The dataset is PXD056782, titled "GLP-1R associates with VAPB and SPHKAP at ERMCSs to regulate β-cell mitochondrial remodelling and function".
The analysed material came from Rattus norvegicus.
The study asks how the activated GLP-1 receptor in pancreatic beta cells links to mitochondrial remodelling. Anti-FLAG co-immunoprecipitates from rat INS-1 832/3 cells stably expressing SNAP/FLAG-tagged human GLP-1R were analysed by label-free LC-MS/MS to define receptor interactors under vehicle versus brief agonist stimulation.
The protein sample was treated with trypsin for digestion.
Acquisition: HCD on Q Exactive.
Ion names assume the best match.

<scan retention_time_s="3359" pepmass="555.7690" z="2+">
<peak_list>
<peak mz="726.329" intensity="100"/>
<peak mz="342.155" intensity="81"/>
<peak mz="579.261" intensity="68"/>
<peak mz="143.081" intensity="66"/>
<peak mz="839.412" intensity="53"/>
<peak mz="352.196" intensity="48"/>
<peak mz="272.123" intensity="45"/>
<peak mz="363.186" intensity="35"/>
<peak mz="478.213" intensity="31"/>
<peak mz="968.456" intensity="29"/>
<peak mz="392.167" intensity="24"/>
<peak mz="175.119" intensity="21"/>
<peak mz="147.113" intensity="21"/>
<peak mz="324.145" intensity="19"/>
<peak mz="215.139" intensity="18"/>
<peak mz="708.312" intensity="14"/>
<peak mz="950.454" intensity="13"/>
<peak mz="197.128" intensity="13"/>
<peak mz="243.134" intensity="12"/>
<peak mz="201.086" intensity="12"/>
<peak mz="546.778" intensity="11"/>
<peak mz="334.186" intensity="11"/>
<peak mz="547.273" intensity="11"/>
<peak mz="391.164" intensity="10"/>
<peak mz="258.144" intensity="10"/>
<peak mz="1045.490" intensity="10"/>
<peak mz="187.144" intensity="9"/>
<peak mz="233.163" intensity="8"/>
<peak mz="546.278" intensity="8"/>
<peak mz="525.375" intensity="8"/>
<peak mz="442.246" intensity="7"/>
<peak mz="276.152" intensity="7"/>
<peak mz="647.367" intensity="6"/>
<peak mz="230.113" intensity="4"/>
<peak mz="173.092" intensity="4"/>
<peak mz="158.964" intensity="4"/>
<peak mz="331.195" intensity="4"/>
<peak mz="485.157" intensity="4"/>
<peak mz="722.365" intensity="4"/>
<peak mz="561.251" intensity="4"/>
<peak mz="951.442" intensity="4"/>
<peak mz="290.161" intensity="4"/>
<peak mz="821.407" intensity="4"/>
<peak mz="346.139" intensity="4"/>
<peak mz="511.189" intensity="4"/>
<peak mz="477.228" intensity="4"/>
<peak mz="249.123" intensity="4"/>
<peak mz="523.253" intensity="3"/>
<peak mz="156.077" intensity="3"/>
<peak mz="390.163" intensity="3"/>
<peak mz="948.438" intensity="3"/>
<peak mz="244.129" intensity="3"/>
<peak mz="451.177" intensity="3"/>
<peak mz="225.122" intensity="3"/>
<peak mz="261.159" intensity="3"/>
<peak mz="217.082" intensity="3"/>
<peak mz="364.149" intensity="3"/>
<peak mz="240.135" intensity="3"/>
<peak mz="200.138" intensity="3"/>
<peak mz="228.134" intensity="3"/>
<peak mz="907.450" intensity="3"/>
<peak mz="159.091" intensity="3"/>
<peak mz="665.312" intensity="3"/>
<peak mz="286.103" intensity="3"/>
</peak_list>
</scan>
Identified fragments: {"y1 +K": 147.113, "y2 +E": 276.152, "y3 +S": 363.186, "y4 +D": 478.213, "y5 +T": 579.261, "y6 +F": 726.329, "y7 +L": 839.412, "y8 +E": 968.456, "b2 +AA": 143.081, "b3 +E": 272.123, "y2-H2O": 258.144, "y5-H2O": 561.251, "y6-H2O": 708.312, "y7-H2O": 821.407, "a3": 244.129, "int. AE-CO": 173.092, "int. AE": 201.086, "int. EL-CO": 215.139, "int. TD": 217.082, "int. EL-H2O": 225.122, "int. LF-CO": 233.163, "int. EL": 243.134, "int. FT": 249.123, "int. LF": 261.159, "int. FTD-H2O": 346.139, "int. FTD": 364.149}
Match: AAELFTDSEK [99%]
Formula: C48H75N11O19 | Theoretical neutral mass: 1109.5241 Da | Explained intensity: 59% | Cleavages seen: 8 of 9 | Residues the ladder does not order: none